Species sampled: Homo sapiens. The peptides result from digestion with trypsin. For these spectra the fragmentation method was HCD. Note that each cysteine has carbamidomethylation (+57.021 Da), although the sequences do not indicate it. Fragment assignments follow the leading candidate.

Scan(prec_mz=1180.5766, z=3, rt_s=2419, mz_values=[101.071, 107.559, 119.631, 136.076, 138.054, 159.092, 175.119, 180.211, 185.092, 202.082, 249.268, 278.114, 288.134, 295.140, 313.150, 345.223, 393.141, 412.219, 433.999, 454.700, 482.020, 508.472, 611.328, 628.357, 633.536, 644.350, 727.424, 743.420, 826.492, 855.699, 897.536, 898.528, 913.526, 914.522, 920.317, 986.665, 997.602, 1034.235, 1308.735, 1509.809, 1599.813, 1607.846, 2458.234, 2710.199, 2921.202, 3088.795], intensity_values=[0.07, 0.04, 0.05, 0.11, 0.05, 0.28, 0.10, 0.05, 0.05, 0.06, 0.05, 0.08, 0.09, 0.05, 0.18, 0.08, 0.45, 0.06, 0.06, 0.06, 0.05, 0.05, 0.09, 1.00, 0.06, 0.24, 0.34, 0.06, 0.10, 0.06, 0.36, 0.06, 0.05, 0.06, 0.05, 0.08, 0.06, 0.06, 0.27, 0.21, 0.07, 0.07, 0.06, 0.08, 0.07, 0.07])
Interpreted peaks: 175.12 [y1 +R], 345.22 [y3 +GL], 628.36 [y5 +PW], 727.42 [y6 +V], 826.49 [y7 +V], 897.54 [y8 +A], 1308.74 [y12], 1509.81 [y14 +NS], 278.11 [b2 +YN], 393.14 [b3 +D], 611.33 [y5-NH3], 185.09 [int. SP], 202.08 [int. NS], 288.13 [int. TW], 295.14 [int. PSQ-H2O], 313.15 [int. PSQ], 412.22 [int. LNSP], 101.07 [imm Q], 136.08 [imm Y], 159.09 [imm W]
Suggested sequence: YNDYLEVQEM(ox)TDITWLNSPSQVAVVPWGLR, 90%
PTMs: oxidation on M10; Theoretical neutral mass: 3538.7079 Da; Error: +0.0 ppm; Protein: Klotho (KL, Q9UEF7); Organism: Homo sapiens; Observed mass: 3538.708 Da; Order not shown by the fragments: Y1-N2, Y4-L16, N17-S18, P19-V22, P26-W27, G28-L29